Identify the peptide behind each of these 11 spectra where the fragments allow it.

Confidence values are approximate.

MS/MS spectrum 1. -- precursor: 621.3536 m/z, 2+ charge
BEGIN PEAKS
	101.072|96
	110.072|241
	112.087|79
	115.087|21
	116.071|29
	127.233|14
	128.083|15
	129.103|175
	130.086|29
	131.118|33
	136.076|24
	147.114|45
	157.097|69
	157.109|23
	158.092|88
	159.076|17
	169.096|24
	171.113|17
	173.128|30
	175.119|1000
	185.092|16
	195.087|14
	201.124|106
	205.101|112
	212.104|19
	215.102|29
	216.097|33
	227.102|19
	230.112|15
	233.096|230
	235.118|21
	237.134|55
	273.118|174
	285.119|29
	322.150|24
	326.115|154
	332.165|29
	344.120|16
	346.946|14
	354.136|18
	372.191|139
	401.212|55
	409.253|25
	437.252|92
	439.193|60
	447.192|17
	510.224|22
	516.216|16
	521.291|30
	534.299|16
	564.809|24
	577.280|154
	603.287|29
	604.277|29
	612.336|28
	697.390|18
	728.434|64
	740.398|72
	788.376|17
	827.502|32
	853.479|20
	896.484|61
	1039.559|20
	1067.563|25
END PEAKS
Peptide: not identified

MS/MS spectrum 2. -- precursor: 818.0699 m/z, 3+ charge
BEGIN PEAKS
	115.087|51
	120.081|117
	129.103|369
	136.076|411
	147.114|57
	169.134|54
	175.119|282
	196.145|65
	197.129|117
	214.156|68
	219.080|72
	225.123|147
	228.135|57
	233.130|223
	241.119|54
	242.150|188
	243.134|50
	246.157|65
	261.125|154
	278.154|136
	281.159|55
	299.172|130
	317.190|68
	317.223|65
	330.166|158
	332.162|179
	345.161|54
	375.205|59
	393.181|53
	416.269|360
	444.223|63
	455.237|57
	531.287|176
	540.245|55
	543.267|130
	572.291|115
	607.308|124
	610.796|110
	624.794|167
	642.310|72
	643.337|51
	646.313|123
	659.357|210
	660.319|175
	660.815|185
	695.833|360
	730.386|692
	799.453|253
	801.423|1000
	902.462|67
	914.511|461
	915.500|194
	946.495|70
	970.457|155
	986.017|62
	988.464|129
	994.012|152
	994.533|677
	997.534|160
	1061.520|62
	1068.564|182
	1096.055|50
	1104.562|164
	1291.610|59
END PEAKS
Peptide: unknown

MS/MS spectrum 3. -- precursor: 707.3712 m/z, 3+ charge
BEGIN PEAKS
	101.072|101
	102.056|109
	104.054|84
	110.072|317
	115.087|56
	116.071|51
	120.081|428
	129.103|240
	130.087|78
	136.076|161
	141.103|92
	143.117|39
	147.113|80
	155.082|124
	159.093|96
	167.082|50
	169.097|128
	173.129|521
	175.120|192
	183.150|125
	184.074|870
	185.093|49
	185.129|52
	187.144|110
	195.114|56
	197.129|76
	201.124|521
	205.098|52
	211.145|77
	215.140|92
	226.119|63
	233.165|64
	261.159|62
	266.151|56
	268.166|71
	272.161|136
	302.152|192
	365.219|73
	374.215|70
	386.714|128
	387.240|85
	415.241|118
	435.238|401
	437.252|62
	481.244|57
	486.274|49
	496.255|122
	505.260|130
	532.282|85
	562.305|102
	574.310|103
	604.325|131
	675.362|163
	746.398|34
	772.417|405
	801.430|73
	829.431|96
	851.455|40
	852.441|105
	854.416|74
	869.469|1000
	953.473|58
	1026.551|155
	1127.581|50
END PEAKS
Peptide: no reliable match

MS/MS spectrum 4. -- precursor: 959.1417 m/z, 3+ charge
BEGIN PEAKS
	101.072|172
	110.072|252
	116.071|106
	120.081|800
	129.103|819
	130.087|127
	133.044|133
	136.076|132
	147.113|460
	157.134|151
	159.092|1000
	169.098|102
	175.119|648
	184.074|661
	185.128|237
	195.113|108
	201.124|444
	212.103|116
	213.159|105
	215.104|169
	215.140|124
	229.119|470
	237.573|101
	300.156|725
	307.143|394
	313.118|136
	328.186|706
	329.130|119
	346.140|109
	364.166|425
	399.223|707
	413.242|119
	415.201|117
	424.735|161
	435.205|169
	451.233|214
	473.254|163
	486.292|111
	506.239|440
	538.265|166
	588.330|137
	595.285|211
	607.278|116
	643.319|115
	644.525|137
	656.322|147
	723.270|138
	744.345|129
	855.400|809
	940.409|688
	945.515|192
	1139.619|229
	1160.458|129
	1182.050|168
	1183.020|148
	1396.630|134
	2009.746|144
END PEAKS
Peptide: not identified

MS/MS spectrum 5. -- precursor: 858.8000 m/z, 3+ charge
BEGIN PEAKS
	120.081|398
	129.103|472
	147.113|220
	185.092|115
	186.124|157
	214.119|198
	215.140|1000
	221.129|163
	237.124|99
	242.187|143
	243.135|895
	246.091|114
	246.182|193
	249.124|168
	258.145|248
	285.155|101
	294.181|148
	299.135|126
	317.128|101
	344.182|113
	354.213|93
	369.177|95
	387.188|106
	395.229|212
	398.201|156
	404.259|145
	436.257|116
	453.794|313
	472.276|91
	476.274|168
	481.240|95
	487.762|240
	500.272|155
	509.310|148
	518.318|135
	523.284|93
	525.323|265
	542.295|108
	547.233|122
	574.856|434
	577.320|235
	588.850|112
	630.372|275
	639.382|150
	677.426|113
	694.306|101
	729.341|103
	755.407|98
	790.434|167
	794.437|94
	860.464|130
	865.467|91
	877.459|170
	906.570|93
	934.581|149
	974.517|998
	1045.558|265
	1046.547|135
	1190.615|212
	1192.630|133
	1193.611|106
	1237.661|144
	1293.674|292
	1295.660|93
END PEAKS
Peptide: not identified

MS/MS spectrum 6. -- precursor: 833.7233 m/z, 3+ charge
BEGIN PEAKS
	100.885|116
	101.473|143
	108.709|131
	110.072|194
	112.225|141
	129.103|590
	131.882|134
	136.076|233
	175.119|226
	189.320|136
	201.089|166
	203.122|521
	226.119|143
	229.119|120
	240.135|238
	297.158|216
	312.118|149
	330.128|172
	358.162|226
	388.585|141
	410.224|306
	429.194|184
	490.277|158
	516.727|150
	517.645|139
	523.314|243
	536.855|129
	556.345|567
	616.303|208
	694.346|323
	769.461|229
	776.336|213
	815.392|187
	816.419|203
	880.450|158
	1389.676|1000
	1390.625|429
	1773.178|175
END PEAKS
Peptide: unassigned

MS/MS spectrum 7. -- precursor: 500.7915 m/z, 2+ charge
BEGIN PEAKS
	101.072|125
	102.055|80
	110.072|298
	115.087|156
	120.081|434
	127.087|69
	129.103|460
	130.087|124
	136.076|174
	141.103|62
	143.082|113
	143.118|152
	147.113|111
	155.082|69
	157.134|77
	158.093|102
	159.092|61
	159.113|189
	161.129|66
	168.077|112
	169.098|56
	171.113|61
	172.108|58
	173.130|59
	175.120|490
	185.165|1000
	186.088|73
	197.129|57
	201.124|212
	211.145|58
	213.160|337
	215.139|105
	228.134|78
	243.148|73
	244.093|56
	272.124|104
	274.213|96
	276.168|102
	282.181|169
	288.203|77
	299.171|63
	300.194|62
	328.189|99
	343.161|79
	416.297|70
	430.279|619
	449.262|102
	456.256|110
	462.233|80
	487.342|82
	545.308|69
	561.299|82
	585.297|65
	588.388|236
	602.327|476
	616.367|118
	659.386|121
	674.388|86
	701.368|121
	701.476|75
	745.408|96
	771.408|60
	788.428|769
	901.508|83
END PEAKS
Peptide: VDGLEARLK
Assignment confidence: fairly confident, 85%
Not ruled out: other (doubtful, 15%)
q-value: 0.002 | Species: Neurospora crassa
Peak labels: y1-H2O at 129.103; y1-NH3 at 130.087; y1 at 147.113; b3 at 272.124; y8 at 901.508; y4 at 487.342; imm. E at 102.055; y3 at 416.297

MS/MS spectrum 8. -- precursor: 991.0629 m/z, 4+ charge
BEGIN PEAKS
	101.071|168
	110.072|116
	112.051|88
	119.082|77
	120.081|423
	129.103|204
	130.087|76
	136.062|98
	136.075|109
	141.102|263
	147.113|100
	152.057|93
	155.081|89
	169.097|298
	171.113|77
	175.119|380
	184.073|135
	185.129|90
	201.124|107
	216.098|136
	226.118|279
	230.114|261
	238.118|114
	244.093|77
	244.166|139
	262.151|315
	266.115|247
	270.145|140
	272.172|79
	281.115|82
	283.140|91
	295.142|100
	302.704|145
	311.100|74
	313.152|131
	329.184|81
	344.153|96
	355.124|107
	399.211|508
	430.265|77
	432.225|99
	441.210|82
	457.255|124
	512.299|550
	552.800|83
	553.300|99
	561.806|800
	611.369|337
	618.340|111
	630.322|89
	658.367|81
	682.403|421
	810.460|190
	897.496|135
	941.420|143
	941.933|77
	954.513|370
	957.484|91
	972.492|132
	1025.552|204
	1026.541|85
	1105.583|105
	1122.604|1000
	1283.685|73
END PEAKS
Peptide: unknown

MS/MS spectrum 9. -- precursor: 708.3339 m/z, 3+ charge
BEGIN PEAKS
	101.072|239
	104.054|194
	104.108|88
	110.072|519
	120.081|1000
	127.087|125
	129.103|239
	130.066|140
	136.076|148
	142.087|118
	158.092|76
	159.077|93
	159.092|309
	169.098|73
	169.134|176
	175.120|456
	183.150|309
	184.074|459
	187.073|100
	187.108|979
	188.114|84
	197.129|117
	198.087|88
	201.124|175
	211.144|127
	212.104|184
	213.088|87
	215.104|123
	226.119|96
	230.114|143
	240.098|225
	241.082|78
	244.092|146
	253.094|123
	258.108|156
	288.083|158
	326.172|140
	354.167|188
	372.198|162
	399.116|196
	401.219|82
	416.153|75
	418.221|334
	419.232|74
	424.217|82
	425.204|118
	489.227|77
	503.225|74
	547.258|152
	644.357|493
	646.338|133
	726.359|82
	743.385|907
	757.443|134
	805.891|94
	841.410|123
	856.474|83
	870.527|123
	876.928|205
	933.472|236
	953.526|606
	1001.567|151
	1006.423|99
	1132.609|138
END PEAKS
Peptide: not identified

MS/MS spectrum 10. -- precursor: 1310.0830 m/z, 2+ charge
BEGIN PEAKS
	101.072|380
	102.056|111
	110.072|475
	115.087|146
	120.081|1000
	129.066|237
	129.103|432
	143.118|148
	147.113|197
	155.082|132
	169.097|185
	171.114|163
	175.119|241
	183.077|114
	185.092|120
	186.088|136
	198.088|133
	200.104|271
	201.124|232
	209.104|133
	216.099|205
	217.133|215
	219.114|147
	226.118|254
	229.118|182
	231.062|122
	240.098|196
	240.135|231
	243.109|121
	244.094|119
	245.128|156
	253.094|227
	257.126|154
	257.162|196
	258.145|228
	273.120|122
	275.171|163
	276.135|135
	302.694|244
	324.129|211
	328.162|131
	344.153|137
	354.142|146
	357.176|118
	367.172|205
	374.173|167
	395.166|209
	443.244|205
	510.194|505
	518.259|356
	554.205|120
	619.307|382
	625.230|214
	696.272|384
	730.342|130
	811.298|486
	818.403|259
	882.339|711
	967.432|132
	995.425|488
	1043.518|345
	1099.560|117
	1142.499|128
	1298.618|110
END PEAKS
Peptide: none found

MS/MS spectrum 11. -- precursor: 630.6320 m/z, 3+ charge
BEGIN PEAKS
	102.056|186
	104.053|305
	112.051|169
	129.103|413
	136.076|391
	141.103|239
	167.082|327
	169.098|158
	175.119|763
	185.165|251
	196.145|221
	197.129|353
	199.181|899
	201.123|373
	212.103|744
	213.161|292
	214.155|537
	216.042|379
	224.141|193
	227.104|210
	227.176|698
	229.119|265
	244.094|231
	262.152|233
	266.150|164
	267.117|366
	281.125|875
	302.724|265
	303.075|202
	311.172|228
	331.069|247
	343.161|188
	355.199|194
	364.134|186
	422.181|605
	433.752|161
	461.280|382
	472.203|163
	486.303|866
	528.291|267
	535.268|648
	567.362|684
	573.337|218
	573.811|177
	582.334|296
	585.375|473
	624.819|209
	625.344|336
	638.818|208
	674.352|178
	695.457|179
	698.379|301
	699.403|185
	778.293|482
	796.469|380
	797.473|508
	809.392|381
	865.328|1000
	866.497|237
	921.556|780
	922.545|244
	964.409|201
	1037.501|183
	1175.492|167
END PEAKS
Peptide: no reliable match

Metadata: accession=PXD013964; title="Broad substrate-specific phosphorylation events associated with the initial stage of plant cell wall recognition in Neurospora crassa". Organism: Neurospora crassa. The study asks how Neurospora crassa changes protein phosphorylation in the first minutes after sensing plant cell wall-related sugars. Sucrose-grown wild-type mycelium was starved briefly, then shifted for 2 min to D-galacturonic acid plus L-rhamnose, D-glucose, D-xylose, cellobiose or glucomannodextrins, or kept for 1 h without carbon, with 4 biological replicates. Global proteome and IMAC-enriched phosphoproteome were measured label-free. Enzyme: trypsin. Recorded on Q Exactive.